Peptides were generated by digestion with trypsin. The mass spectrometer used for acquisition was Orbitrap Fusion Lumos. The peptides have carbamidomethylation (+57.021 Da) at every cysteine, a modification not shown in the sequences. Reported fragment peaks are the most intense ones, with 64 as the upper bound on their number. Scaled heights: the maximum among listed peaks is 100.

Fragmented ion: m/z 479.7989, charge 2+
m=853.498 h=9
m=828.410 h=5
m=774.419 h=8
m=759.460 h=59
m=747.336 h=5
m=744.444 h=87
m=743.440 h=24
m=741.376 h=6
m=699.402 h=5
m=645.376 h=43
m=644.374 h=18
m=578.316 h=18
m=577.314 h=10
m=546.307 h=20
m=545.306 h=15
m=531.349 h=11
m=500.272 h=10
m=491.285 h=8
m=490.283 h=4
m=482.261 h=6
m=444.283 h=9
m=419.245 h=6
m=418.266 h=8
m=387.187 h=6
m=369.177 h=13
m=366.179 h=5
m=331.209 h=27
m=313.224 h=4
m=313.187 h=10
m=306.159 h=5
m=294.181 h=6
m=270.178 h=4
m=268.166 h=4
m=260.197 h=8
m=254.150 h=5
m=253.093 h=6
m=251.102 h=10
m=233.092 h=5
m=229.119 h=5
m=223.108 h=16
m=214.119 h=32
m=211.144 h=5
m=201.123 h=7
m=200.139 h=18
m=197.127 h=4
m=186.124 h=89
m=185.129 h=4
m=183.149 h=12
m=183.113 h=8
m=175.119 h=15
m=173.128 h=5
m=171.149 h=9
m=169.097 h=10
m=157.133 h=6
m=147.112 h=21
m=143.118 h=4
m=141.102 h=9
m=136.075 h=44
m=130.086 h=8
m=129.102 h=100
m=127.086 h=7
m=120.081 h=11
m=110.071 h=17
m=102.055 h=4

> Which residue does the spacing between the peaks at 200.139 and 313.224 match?
The gap amounts to 113.085; the matching residue is leucine or isoleucine (L/I) at residue mass 113.084.

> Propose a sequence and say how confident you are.
AKLDISAIK
Match confidence: near certain, 99%

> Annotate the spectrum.
y1 147.112
y2 260.197
y4 418.266
y5 531.349
y7 759.460
y8^2 444.283
b2 200.139
b3 313.224
b7 699.402
y1-18 129.102
y1-17 130.086
y4-17^2 201.123
b2-17 183.113
Probably co-isolated: NVVVVDGVR (2+), giving y1 175.119, b2 214.119, b3 313.187, y3 331.209, y5 545.306, y6 644.374, y7 743.440